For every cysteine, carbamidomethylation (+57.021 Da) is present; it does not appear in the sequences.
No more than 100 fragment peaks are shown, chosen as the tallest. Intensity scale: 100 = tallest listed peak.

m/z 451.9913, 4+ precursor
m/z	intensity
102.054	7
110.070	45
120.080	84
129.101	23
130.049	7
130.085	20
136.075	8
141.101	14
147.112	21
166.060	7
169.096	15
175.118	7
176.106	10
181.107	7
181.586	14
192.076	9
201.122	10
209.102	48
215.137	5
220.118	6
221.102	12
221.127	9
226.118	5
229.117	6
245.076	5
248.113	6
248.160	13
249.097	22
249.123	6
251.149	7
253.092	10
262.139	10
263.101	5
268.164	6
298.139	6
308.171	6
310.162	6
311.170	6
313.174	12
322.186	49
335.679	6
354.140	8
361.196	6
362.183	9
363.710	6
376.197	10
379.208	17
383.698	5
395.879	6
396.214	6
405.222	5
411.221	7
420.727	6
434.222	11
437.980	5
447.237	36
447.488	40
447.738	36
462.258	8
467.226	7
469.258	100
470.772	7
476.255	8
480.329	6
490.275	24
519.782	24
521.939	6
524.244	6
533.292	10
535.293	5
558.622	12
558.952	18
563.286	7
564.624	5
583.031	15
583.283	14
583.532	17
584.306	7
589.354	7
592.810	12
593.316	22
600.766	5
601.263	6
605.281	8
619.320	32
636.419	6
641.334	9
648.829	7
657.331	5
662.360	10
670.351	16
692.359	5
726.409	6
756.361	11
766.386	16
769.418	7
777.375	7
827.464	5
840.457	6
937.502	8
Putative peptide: LQHLEN[Deamidated]ELTHDIITK
How sure: 0.98
PTMs: deamidation on N6 | Bonds covered: 12 of 14 | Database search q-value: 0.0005 | From protein: Alpha-1-antitrypsin (SERPINA1, P01009) | Observed mass: 1803.936 Da | Residues the ladder does not order: D11-I13
Fragment assignments: Imm-H 110.070 | p-H2O⁴⁺ 447.488 | p-NH3⁴⁺ 447.738 | y1-H2O 129.101 | y1 147.112 | y1-NH3 130.085 | b3 379.208 | y2 248.160 | y10²⁺ 592.810 | b3-NH3 362.183 | int(THD) 354.140 | y8-NH3²⁺ 462.258 | y12³⁺ 476.255 | Imm-E 102.054 | int(LTHD) 467.226 | y10-NH3²⁺ 584.306 | y8²⁺ 470.772 | y5 589.354 | y6 726.409 | y6²⁺ 363.710 | b3-H2O 361.196 | y13³⁺ 521.939 | b5²⁺ 311.170 | y14³⁺ 564.624 | y7 827.464 | y11²⁺ 657.331 | y7-H2O²⁺ 405.222 | y9²⁺ 535.293

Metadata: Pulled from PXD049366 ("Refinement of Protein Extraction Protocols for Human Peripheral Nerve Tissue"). Taxonomy: Homo sapiens. Sample details: material: sural nerve tissue, fresh frozen; extract: RIPA buffer then 8 M urea, Bullet Blender; dose: 4700 µg tissue. Peptides were produced with trypsin as the protease. Acquisition details: instrument Orbitrap Eclipse, fragmentation HCD.